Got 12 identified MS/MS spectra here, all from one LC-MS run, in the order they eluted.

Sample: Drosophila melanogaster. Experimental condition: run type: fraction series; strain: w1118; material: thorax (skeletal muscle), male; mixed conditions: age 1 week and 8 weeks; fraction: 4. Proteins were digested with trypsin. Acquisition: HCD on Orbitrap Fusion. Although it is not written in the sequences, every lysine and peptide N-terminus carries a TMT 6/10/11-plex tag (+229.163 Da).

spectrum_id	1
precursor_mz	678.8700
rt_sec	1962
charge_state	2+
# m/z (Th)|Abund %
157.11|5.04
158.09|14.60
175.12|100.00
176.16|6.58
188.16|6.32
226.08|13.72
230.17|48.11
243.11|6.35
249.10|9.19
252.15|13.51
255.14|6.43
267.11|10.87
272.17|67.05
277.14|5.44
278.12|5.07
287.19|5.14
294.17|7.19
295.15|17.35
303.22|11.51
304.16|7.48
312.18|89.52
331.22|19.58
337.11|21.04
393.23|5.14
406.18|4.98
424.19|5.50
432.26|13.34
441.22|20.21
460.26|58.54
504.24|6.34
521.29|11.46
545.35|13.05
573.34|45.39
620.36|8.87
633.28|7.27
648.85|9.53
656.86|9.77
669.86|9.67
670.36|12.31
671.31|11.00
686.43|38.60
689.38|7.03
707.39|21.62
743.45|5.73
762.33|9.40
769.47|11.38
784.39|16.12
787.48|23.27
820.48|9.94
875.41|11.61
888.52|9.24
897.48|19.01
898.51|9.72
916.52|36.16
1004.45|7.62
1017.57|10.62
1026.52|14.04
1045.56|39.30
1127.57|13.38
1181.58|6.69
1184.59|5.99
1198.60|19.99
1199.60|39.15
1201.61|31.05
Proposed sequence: TEILTEEHR
Reliability: 99%
Competing matches: none in contention
Mods: only the fixed ones
Calculated mass: 1355.7248 Da
Error: +0.5 ppm
Bonds covered: 8 of 8
Measured neutral mass: 1355.725 Da
Residues the ladder does not order: none
Interpreted peaks: 157.11 [y(1)-H2O]; 158.09 [y(1)-NH3]; 175.12 [y(1)]; 230.17 [cleaved tag]; 249.10 [internal EH-H2O]; 267.11 [internal EH]; 294.17 [y(2)-H2O]; 295.15 [y(2)-NH3]; 303.22 [a(1)]; 312.18 [y(2)]; 331.22 [b(1)]; 424.19 [y(3)-NH3]; 432.26 [a(2)]; 441.22 [y(3)]; 460.26 [b(2)]; 545.35 [a(3)]; 573.34 [b(3)]; 669.86 [parent-H2O++]; 670.36 [parent-NH3++]; 671.31 [y(5)]; 686.43 [b(4)]; 769.47 [b(5)-H2O]; 784.39 [y(6)]; 787.48 [b(5)]; 888.52 [a(6)]; 897.48 [y(7)]; 898.51 [b(6)-H2O]; 916.52 [b(6)]; 1017.57 [a(7)]; 1026.52 [y(8)]; 1045.56 [b(7)]

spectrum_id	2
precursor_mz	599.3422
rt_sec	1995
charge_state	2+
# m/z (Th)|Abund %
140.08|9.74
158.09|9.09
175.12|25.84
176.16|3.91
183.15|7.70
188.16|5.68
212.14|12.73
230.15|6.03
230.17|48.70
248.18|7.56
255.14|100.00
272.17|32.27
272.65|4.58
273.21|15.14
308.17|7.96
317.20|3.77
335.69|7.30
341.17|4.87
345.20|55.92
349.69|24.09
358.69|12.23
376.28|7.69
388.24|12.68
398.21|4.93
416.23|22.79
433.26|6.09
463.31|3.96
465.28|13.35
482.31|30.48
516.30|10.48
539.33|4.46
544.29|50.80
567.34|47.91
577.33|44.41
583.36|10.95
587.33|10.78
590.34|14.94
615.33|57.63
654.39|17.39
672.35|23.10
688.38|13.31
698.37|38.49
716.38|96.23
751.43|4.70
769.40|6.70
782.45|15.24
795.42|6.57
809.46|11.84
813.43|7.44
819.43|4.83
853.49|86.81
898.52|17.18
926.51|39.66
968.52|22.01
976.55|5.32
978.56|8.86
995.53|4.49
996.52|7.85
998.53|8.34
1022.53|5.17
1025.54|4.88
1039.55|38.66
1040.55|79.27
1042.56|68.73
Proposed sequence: DAQATPLPR
Reliability: 99%
Competing matches: none in contention
Mods: only the fixed ones
Calculated mass: 1196.6716 Da
Error: -1.5 ppm
Bonds covered: 8 of 8
Measured neutral mass: 1196.670 Da
Residues the ladder does not order: none
Interpreted peaks: 158.09 [y(1)-NH3]; 175.12 [y(1)]; 230.17 [cleaved tag]; 255.14 [y(2)-NH3]; 272.17 [y(2)]; 317.20 [a(1)]; 345.20 [b(1)]; 388.24 [a(2)]; 416.23 [b(2)]; 465.28 [y(4)-NH3]; 482.31 [y(4)]; 516.30 [a(3)]; 544.29 [b(3)]; 583.36 [y(5)]; 587.33 [a(4)]; 590.34 [parent-H2O++]; 615.33 [b(4)]; 654.39 [y(6)]; 688.38 [a(5)]; 698.37 [b(5)-H2O]; 716.38 [b(5)]; 782.45 [y(7)]; 795.42 [b(6)-H2O]; 813.43 [b(6)]; 853.49 [y(8)]; 898.52 [a(7)]; 926.51 [b(7)]

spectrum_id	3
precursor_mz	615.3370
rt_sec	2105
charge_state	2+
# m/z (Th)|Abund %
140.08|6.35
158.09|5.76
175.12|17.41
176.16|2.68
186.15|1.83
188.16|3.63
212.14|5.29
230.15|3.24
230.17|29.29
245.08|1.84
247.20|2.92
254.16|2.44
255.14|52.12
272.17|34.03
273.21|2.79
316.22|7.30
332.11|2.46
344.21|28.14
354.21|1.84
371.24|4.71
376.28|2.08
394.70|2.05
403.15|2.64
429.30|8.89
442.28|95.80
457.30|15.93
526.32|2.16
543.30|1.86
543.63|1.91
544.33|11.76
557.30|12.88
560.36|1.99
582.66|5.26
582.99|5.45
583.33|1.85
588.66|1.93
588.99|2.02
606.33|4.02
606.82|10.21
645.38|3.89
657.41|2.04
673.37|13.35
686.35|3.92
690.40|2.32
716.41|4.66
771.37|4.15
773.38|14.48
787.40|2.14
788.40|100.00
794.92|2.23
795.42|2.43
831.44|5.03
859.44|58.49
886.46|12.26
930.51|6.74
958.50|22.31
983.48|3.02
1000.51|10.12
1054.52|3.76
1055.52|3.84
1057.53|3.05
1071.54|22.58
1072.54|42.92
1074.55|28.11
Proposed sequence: NLSEDAVPR
Reliability: 99%
Competing matches: none in contention
Mods: only the fixed ones
Calculated mass: 1228.6615 Da
Error: -1.6 ppm
Bonds covered: 8 of 8
Measured neutral mass: 1228.659 Da
Residues the ladder does not order: none
Interpreted peaks: 158.09 [y(1)-NH3]; 175.12 [y(1)]; 230.17 [cleaved tag]; 245.08 [internal ED]; 254.16 [y(2)-H2O]; 255.14 [y(2)-NH3]; 272.17 [y(2)]; 316.22 [a(1)]; 332.11 [internal SED]; 344.21 [b(1)]; 354.21 [y(3)-NH3]; 371.24 [y(3)]; 403.15 [internal SEDA]; 429.30 [a(2)]; 442.28 [y(4)]; 457.30 [b(2)]; 526.32 [b(3)-H2O]; 544.33 [b(3)]; 557.30 [y(5)]; 606.33 [parent-H2O++]; 606.82 [parent-NH3++]; 645.38 [a(4)]; 673.37 [b(4)]; 686.35 [y(6)]; 771.37 [b(5)-NH3]; 773.38 [y(7)]; 788.40 [b(5)]; 831.44 [a(6)]; 859.44 [b(6)]; 886.46 [y(8)]; 930.51 [a(7)]; 958.50 [b(7)]

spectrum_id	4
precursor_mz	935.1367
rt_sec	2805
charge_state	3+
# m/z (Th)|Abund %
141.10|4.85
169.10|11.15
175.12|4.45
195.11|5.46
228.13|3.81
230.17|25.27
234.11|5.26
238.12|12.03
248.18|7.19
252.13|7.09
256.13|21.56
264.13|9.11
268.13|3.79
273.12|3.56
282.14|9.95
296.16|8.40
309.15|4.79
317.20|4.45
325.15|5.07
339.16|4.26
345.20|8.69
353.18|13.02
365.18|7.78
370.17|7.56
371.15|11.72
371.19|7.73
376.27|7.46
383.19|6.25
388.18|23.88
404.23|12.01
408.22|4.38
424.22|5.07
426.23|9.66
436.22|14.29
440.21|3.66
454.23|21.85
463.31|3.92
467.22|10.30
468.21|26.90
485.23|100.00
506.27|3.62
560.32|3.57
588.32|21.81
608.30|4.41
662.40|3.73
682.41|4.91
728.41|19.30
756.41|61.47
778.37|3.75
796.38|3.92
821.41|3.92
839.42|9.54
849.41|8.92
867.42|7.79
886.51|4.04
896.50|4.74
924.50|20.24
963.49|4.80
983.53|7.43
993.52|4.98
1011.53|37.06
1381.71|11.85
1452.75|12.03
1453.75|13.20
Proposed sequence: SSPSPAPASPTTAAPPTSAPASSAPPGTN
Reliability: 90%
Competing matches: none in contention
Mods: only the fixed ones
Calculated mass: 2802.3875 Da
Error: +0.3 ppm
Bonds covered: 11 of 28
Measured neutral mass: 2802.388 Da
Residues the ladder does not order: P3-S4, P5-A6, P7-A8, P10-A13, P15-A24, P26-G27, T28-N29
Interpreted peaks: 141.10 [internal PA-CO]; 169.10 [internal PA]; 195.11 [internal PP]; 230.17 [cleaved tag]; 234.11 [y(2)]; 238.12 [internal SPA-H2O]; 252.13 [internal PPG]; 256.13 [internal SPA]; 264.13 [internal PSP-H2O]; 273.12 [y(3)-H2O]; 282.14 [internal PSP]; 296.16 [internal PPT]; 317.20 [b(1)]; 353.18 [internal PSPA]; 370.17 [y(4)-H2O]; 371.15 [y(4)-NH3]; 371.19 [internal PTTA]; 383.19 [internal PPTS]; 388.18 [y(4)]; 404.23 [b(2)]; 424.22 [internal PAPAS]; 454.23 [internal PASPT]; 467.22 [y(5)-H2O]; 468.21 [y(5)-NH3]; 485.23 [y(5)]; 560.32 [a(4)]; 588.32 [b(4)]; 728.41 [a(6)]; 756.41 [b(6)]; 896.50 [a(8)]; 924.50 [b(8)]; 983.53 [a(9)]; 993.52 [b(9)-H2O]; 1011.53 [b(9)]; 1381.71 [b(13)]; 1452.75 [b(14)]; 1453.75 [b(14) 13C]

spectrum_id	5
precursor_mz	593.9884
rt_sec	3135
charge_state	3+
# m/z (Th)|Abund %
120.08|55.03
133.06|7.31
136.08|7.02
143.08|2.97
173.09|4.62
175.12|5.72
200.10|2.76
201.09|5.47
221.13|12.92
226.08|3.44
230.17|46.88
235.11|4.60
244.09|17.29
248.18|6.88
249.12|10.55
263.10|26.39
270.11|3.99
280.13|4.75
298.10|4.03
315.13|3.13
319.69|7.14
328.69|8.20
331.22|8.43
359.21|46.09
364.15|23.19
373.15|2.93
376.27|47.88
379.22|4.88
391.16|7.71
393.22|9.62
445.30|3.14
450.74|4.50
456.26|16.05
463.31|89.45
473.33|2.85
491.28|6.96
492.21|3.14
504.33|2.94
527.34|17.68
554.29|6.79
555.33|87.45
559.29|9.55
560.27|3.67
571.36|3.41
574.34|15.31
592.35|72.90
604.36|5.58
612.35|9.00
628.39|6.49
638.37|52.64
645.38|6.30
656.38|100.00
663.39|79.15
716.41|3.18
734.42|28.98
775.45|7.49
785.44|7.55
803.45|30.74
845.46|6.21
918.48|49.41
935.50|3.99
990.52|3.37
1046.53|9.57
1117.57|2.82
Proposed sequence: EPVTFDQAAESK
Reliability: 99%
Competing matches: none in contention
Mods: only the fixed ones
Calculated mass: 1778.9456 Da
Error: -1.3 ppm
Bonds covered: 11 of 11
Measured neutral mass: 1778.943 Da
Residues the ladder does not order: none
Interpreted peaks: 120.08 [F immonium]; 143.08 [internal AA]; 173.09 [internal AE-CO]; 200.10 [internal QA]; 201.09 [internal AE]; 221.13 [internal TF-CO]; 230.17 [cleaved tag]; 235.11 [internal FD-CO]; 244.09 [internal DQ]; 249.12 [internal TF]; 263.10 [internal FD]; 315.13 [internal DQA]; 331.22 [a(1)]; 359.21 [b(1)]; 364.15 [internal TFD]; 376.27 [y(1)]; 391.16 [internal FDQ]; 445.30 [y(2)-H2O]; 456.26 [b(2)]; 463.31 [y(2)]; 492.21 [internal TFDQ]; 527.34 [a(3)]; 555.33 [b(3)]; 560.27 [internal PVTFD]; 574.34 [y(3)-H2O]; 592.35 [y(3)]; 628.39 [a(4)]; 638.37 [b(4)-H2O]; 645.38 [y(4)-H2O]; 656.38 [b(4)]; 663.39 [y(4)]; 716.41 [y(5)-H2O]; 734.42 [y(5)]; 775.45 [a(5)]; 785.44 [b(5)-H2O]; 803.45 [b(5)]; 845.46 [y(6)-NH3]; 918.48 [b(6)]; 1046.53 [b(7)]; 1117.57 [b(8)]

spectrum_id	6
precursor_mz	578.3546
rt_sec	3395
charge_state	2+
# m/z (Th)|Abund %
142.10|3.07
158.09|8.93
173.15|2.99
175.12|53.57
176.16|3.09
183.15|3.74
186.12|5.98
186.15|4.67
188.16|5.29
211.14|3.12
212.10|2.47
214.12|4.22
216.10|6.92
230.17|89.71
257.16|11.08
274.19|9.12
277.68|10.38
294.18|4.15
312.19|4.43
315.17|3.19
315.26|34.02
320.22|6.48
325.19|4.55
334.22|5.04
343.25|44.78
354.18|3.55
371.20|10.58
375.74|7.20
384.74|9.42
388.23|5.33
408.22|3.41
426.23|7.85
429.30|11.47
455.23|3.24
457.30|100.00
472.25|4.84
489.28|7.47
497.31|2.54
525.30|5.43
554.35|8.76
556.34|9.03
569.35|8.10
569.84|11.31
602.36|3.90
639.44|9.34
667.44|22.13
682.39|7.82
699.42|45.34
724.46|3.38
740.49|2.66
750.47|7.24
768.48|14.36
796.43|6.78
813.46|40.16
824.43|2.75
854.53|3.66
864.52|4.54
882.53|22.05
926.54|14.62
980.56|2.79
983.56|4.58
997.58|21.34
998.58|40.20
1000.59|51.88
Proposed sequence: LNPLTNVR
Reliability: 99%
Competing matches: none in contention
Mods: only the fixed ones
Calculated mass: 1154.6974 Da
Error: -2.4 ppm
Bonds covered: 7 of 7
Measured neutral mass: 1154.695 Da
Residues the ladder does not order: none
Interpreted peaks: 158.09 [y(1)-NH3]; 175.12 [y(1)]; 183.15 [internal PL-CO]; 186.12 [internal NV-CO]; 211.14 [internal PL]; 212.10 [internal NP]; 214.12 [internal NV]; 216.10 [internal TN]; 230.17 [cleaved tag]; 257.16 [y(2)-NH3]; 274.19 [y(2)]; 294.18 [internal PLT-H2O]; 312.19 [internal PLT]; 315.17 [internal TNV]; 315.26 [a(1)]; 325.19 [internal NPL]; 343.25 [b(1)]; 371.20 [y(3)-NH3]; 388.23 [y(3)]; 426.23 [internal NPLT]; 429.30 [a(2)]; 457.30 [b(2)]; 472.25 [y(4)-NH3]; 489.28 [y(4)]; 525.30 [internal PLTNV]; 554.35 [b(3)]; 569.35 [parent-H2O++]; 569.84 [parent-NH3++]; 602.36 [y(5)]; 639.44 [a(4)]; 667.44 [b(4)]; 682.39 [y(6)-NH3]; 699.42 [y(6)]; 740.49 [a(5)]; 750.47 [b(5)-H2O]; 768.48 [b(5)]; 796.43 [y(7)-NH3]; 813.46 [y(7)]; 854.53 [a(6)]; 864.52 [b(6)-H2O]; 882.53 [b(6)]

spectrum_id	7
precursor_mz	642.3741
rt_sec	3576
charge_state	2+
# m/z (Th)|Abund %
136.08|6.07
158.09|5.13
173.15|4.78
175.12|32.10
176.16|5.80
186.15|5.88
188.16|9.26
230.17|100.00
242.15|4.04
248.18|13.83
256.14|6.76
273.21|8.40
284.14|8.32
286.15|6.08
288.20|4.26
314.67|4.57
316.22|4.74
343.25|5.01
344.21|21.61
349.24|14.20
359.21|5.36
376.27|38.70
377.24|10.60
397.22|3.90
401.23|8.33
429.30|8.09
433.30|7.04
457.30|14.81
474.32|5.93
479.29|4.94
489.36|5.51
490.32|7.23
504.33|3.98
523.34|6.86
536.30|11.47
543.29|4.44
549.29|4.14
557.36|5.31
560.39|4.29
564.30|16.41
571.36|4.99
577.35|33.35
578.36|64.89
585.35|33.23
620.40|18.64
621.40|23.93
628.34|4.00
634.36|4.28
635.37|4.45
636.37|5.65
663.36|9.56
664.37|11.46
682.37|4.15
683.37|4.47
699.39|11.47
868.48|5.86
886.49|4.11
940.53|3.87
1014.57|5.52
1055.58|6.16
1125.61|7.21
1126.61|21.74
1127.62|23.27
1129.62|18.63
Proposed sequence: NIQPWLQR
Reliability: 98%
Competing matches: none in contention
Mods: only the fixed ones
Calculated mass: 1282.7349 Da
Error: -1.0 ppm
Bonds covered: 5 of 7
Measured neutral mass: 1282.734 Da
Residues the ladder does not order: P4-W5, L6-Q7
Interpreted peaks: 158.09 [y(1)-NH3]; 175.12 [y(1)]; 230.17 [cleaved tag]; 286.15 [y(2)-NH3]; 316.22 [a(1)]; 344.21 [b(1)]; 429.30 [a(2)]; 457.30 [b(2)]; 557.36 [a(3)]; 585.35 [b(3)]; 682.37 [y(5)-NH3]; 699.39 [y(5)]; 868.48 [b(5)]; 940.53 [y(7)]

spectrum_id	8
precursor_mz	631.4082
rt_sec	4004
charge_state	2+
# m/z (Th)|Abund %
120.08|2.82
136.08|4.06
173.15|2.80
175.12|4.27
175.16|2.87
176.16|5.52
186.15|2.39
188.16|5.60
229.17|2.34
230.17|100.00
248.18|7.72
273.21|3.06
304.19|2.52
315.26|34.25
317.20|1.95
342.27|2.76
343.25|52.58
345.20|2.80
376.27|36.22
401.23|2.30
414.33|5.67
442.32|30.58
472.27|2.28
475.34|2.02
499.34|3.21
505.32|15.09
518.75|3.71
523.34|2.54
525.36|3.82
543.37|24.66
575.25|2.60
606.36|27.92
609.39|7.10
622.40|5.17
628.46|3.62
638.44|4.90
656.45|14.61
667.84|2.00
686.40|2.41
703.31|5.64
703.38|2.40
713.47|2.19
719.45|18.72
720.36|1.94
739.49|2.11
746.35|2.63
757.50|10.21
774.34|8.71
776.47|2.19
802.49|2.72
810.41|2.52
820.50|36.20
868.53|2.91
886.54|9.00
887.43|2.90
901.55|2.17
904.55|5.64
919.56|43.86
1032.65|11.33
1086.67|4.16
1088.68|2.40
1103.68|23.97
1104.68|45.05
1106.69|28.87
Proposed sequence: IVTLTEK
Reliability: 99%
Competing matches: none in contention
Mods: only the fixed ones
Calculated mass: 1260.8059 Da
Error: -3.2 ppm
Bonds covered: 6 of 6
Measured neutral mass: 1260.802 Da
Residues the ladder does not order: none
Interpreted peaks: 230.17 [cleaved tag]; 315.26 [a(1)]; 343.25 [b(1)]; 376.27 [y(1)]; 414.33 [a(2)]; 442.32 [b(2)]; 505.32 [y(2)]; 525.36 [b(3)-H2O]; 543.37 [b(3)]; 606.36 [y(3)]; 622.40 [parent-H2O++]; 628.46 [a(4)]; 638.44 [b(4)-H2O]; 656.45 [b(4)]; 719.45 [y(4)]; 739.49 [b(5)-H2O]; 757.50 [b(5)]; 802.49 [y(5)-H2O]; 820.50 [y(5)]; 868.53 [b(6)-H2O]; 886.54 [b(6)]; 901.55 [y(6)-H2O]; 919.56 [y(6)]

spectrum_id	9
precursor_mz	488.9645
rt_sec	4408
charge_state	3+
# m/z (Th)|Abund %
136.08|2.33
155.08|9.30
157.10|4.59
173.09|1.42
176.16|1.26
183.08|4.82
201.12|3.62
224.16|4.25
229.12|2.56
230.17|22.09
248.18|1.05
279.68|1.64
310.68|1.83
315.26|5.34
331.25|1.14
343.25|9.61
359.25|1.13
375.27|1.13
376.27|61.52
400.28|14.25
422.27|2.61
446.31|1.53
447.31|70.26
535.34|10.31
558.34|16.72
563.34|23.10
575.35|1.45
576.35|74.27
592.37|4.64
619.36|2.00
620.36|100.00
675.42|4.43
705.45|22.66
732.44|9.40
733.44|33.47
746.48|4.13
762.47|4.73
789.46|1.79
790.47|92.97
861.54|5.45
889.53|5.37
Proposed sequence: LGYGLGVEAK
Reliability: 99%
Competing matches: none in contention
Mods: only the fixed ones
Calculated mass: 1463.8754 Da
Error: -2.5 ppm
Bonds covered: 9 of 9
Measured neutral mass: 1463.872 Da
Residues the ladder does not order: none
Interpreted peaks: 136.08 [Y immonium]; 157.10 [internal GV]; 201.12 [internal VE-CO]; 224.16 [y(2)++]; 229.12 [internal VE]; 230.17 [cleaved tag]; 279.68 [y(3)-H2O++]; 315.26 [a(1)]; 343.25 [b(1)]; 359.25 [y(1)-NH3]; 376.27 [y(1)]; 400.28 [b(2)]; 447.31 [y(2)]; 535.34 [a(3)]; 558.34 [y(3)-H2O]; 563.34 [b(3)]; 576.35 [y(3)]; 592.37 [a(4)]; 620.36 [b(4)]; 675.42 [y(4)]; 705.45 [a(5)]; 732.44 [y(5)]; 733.44 [b(5)]; 762.47 [a(6)]; 790.47 [b(6)]; 861.54 [a(7)]; 889.53 [b(7)]

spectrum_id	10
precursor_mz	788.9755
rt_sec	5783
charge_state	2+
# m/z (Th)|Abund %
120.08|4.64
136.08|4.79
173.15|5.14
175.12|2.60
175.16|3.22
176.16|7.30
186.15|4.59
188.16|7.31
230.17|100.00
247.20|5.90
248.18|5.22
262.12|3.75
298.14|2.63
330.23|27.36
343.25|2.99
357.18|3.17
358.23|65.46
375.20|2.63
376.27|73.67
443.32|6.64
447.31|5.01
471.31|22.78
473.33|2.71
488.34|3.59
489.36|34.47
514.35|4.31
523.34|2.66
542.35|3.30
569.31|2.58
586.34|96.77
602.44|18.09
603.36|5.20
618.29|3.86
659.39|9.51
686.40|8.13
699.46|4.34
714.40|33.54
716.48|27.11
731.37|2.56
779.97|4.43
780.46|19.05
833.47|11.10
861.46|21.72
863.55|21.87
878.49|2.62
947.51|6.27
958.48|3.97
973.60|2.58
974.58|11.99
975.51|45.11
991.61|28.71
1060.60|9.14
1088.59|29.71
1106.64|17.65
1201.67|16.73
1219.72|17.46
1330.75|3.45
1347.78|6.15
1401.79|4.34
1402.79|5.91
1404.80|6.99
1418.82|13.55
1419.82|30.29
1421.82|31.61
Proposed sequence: QLDQFNLLK
Reliability: 99%
Competing matches: none in contention
Mods: only the fixed ones
Calculated mass: 1575.9390 Da
Error: -1.6 ppm
Bonds covered: 8 of 8
Measured neutral mass: 1575.936 Da
Residues the ladder does not order: none
Interpreted peaks: 120.08 [F immonium]; 230.17 [cleaved tag]; 262.12 [internal FN]; 330.23 [a(1)]; 357.18 [internal LDQ]; 358.23 [b(1)]; 375.20 [internal FNL]; 376.27 [y(1)]; 443.32 [a(2)]; 471.31 [b(2)]; 489.36 [y(2)]; 569.31 [b(3)-NH3]; 586.34 [b(3)]; 602.44 [y(3)]; 686.40 [a(4)]; 699.46 [y(4)-NH3]; 714.40 [b(4)]; 716.48 [y(4)]; 779.97 [parent-H2O++]; 780.46 [parent-NH3++]; 833.47 [a(5)]; 861.46 [b(5)]; 863.55 [y(5)]; 947.51 [a(6)]; 958.48 [b(6)-NH3]; 974.58 [y(6)-NH3]; 975.51 [b(6)]; 991.61 [y(6)]; 1060.60 [a(7)]; 1088.59 [b(7)]; 1106.64 [y(7)]; 1201.67 [b(8)]; 1219.72 [y(8)]

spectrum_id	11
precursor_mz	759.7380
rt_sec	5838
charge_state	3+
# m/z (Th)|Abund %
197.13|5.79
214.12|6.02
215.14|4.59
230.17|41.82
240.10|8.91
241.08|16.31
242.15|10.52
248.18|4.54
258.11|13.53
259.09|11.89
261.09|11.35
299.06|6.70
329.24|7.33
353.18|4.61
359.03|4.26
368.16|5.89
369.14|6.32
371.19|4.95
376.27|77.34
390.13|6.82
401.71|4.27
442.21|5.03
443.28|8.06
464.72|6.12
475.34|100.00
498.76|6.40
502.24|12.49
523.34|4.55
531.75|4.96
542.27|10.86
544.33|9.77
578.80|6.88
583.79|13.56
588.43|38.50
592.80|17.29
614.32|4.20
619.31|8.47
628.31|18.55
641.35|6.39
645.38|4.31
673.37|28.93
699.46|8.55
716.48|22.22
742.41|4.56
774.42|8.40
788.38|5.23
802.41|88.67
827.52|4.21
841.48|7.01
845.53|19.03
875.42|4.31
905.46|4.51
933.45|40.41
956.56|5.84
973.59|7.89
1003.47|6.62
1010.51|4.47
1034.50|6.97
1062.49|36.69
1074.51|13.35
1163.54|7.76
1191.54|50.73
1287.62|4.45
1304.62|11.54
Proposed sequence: VNTEEMEELQEQIVK
Reliability: 99%
Competing matches: none in contention
Mods: only the fixed ones
Calculated mass: 2276.1976 Da
Error: -2.4 ppm
Bonds covered: 14 of 14
Measured neutral mass: 2276.192 Da
Residues the ladder does not order: none
Interpreted peaks: 230.17 [cleaved tag]; 240.10 [internal QE-H2O]; 241.08 [internal EE-H2O]; 242.15 [internal LQ]; 258.11 [internal QE]; 259.09 [internal EE]; 261.09 [internal EM]; 329.24 [b(1)]; 353.18 [internal ELQ-H2O]; 371.19 [internal ELQ]; 376.27 [y(1)]; 390.13 [internal EEM]; 443.28 [b(2)]; 475.34 [y(2)]; 544.33 [b(3)]; 588.43 [y(3)]; 645.38 [a(4)]; 673.37 [b(4)]; 699.46 [y(4)-NH3]; 716.48 [y(4)]; 774.42 [a(5)]; 802.41 [b(5)]; 827.52 [y(5)-H2O]; 845.53 [y(5)]; 905.46 [a(6)]; 933.45 [b(6)]; 956.56 [y(6)-NH3]; 973.59 [y(6)]; 1034.50 [a(7)]; 1062.49 [b(7)]; 1163.54 [a(8)]; 1191.54 [b(8)]; 1304.62 [b(9)]

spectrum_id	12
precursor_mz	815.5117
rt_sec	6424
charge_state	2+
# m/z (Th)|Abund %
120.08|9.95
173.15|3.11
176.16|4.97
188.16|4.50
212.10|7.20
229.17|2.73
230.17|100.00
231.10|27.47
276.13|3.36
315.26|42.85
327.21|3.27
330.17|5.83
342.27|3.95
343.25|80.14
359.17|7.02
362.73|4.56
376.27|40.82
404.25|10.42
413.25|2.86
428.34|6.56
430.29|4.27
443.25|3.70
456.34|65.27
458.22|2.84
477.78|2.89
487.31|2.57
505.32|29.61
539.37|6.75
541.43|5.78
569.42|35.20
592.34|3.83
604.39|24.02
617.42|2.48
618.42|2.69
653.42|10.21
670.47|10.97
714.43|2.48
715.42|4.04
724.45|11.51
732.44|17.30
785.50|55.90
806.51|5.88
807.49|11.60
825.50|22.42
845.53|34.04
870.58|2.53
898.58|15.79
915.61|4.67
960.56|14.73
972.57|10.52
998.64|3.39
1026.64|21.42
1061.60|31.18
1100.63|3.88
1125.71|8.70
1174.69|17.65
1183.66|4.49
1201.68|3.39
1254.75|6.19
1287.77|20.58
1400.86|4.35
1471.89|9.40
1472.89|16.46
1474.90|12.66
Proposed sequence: ILITDLQVEK
Reliability: 99%
Competing matches: none in contention
Mods: only the fixed ones
Calculated mass: 1629.0119 Da
Error: -1.8 ppm
Bonds covered: 9 of 9
Measured neutral mass: 1629.009 Da
Residues the ladder does not order: none
Interpreted peaks: 230.17 [cleaved tag]; 315.26 [a(1)]; 330.17 [internal ITD]; 343.25 [b(1)]; 376.27 [y(1)]; 428.34 [a(2)]; 443.25 [internal LITD]; 456.34 [b(2)]; 458.22 [internal TDLQ]; 487.31 [y(2)-H2O]; 505.32 [y(2)]; 541.43 [a(3)]; 569.42 [b(3)]; 604.39 [y(3)]; 670.47 [b(4)]; 714.43 [y(4)-H2O]; 715.42 [y(4)-NH3]; 732.44 [y(4)]; 785.50 [b(5)]; 806.51 [parent-H2O++]; 845.53 [y(5)]; 870.58 [a(6)]; 898.58 [b(6)]; 960.56 [y(6)]; 998.64 [a(7)]; 1026.64 [b(7)]; 1061.60 [y(7)]; 1125.71 [b(8)]; 1174.69 [y(8)]; 1254.75 [b(9)]; 1287.77 [y(9)]